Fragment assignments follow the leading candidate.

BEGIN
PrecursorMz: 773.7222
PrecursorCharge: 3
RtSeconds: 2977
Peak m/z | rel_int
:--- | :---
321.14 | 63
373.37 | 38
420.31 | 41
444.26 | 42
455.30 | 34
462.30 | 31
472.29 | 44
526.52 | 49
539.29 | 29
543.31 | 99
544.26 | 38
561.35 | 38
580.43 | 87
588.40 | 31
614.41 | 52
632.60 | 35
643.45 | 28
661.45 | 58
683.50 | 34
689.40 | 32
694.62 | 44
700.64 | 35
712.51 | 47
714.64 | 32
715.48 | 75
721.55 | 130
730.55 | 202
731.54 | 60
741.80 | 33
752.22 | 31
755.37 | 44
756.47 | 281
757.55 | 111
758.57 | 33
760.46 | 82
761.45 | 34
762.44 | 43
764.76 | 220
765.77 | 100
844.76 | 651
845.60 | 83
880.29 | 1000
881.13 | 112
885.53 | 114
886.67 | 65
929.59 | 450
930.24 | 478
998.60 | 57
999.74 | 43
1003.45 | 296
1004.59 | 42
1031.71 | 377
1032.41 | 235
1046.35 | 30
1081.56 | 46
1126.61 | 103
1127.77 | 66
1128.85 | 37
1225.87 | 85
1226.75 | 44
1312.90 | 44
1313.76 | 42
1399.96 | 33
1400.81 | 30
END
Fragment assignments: y16++ (880.29); y15++ or b17++ (844.76); y17++ (929.59); y19++ (1031.71); y18++ (1003.45); b12++ or b6-H2O (543.31); y13++ (760.46); b5-H2O (444.26); b6 (561.35); b15++ (714.64); b5 (462.30)
Suggested sequence: ASVGFVAPAGVEEGREMESIQR (prob. 90%)
Error: +5.3 ppm; Matched intensity: 44%; Cleavages seen: 6 of 21; Protein match: ATP-dependent Clp protease ATP-binding subunit ClpA (BAE27_07550, A0A1E7YXN9); Protein positions: 612-633; Protein's organism: Acidithiobacillus caldus; Observed mass: 2318.145 Da; Stretches of unproven order: A1-V3, A7-A9, G10-R15, E16-R22

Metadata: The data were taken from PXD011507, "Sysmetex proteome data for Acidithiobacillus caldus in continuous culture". Organism: Acidithiobacillus caldus. Recorded for this sample: strain: DSM 8584; genome: GCF_000175575.2; setting: axenic continuous culture, 38 °C; medium: Mackintosh basal salt medium with 5 mM potassium tetrathionate, pH 2.0. Proteins were subjected to digestion with trypsin. Spectra were acquired by CID fragmentation; the instrument was LTQ Orbitrap Elite. Fragment m/z values are accurate only to about 0.5.